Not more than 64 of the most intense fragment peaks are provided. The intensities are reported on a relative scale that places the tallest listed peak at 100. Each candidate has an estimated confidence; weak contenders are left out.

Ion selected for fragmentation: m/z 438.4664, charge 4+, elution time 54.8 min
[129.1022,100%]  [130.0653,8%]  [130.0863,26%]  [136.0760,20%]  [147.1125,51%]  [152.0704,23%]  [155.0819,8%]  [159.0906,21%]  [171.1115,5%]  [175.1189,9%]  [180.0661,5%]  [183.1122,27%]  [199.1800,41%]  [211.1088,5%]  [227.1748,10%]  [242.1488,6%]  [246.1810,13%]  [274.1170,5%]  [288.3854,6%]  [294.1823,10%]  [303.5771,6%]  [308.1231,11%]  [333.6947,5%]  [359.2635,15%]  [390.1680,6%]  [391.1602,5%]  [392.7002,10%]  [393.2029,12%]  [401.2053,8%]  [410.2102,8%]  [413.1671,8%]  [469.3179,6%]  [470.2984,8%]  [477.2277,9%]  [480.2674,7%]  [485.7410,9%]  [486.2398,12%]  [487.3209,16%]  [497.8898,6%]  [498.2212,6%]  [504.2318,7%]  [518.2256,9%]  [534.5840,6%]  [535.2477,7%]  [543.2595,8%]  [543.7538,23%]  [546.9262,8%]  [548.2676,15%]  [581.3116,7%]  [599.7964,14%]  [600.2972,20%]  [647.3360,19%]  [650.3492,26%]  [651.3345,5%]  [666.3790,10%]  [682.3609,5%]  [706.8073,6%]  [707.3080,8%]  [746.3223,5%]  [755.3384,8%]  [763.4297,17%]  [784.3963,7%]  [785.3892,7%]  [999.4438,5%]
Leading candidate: LKPGEEYDHTTWFK (confident)
PTMs: none
Chemical formula: C82H115N19O24
Error: +0.1 ppm
Intensity explained: 37%
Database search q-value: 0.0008
Protein's organism: Bos taurus
Measured neutral mass: 1749.836 Da
Fragment ions:
ion	m/z
y1-H2O	129.10
y1-NH3	130.09
Y immonium	136.08
y1	147.11
W immonium	159.09
y2	294.18
y6-H2O^2	401.21
y6^2	410.21
PGEE internal	413.17
y3	480.27
b9^2	535.25
y4	581.31
y5	682.36
y11^2	706.81
y11^2 M+1	707.31
y12-H2O^2	746.32
y12^2	755.34

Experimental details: Taxonomy: Bos taurus. Recorded for this sample: strain: German Holstein; material: kidney cortex and medulla; medium: total mixed ration, 15% crude protein. Peptides were produced with trypsin as the protease. Acquired on Q Exactive HF.